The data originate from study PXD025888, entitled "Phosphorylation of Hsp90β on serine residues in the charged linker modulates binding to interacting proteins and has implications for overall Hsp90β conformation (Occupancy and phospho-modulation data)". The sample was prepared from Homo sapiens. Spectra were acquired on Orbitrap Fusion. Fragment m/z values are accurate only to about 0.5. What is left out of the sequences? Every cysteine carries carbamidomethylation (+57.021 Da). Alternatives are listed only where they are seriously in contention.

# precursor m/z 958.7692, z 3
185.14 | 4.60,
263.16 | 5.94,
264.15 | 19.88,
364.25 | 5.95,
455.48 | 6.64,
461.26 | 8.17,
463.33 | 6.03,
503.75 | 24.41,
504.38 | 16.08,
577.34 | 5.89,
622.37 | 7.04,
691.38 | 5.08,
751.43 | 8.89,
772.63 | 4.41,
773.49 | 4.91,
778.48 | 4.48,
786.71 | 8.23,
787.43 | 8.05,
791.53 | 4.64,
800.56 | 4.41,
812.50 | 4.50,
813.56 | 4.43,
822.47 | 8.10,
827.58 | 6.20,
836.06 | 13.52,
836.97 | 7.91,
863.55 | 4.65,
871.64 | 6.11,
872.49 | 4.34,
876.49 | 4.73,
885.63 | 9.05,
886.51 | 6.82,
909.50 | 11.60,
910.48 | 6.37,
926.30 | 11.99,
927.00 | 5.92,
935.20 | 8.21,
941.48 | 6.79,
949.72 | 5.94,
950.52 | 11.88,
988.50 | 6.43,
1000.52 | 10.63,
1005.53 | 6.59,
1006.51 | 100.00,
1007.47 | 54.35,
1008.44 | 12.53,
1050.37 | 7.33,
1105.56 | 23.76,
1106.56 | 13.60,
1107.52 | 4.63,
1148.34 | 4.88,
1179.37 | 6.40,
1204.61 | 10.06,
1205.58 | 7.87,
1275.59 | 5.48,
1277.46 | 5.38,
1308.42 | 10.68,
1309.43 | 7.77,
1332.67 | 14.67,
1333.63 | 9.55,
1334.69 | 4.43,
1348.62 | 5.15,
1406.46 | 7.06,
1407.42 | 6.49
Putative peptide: R(+10.01)PNEDS(+79.97)DEDEEK(+8.01)GAVVPPVHDIYR(+10.01) [99%]
Modified residues: a heavy SILAC label on R1, phosphorylation on S6, a heavy SILAC label on K12 and a heavy SILAC label on R24 | Precursor error: -0.2 ppm | Intensity explained: 67% | Bond coverage: 14 of 23 | From protein: Cleavage stimulation factor subunit 3 (CSTF3, Q12996) | Taxon: Homo sapiens | Stretches of unproven order: R1-P2, N3-D5, S6-D9, V19-D21, I22-Y23
Peak assignments: 185.14 y1; 264.15 b2; 461.26 y3; 503.75 y8 2+; 622.37 b5; 691.38 b6-H3PO4; 751.43 b13-H3PO4 2+; 786.71 b14-H3PO4 2+; 812.50 y6; 836.06 b14 2+; 885.63 b15 2+; 909.50 y7; 910.48 y7 isotope; 935.20 b16 2+ or b8-H3PO4; 988.50 y8-H2O; 1006.51 y8; 1007.47 y8 isotope; 1050.37 b9-H3PO4; 1105.56 y9; 1106.56 y9 isotope; 1148.34 b9; 1179.37 b10-H3PO4; 1204.61 y10; 1205.58 y10 isotope; 1275.59 y11; 1277.46 b10; 1308.42 b11-H3PO4; 1309.43 b11-H3PO4 isotope; 1332.67 y12; 1333.63 y12 isotope; 1406.46 b11; 1407.42 b11 isotope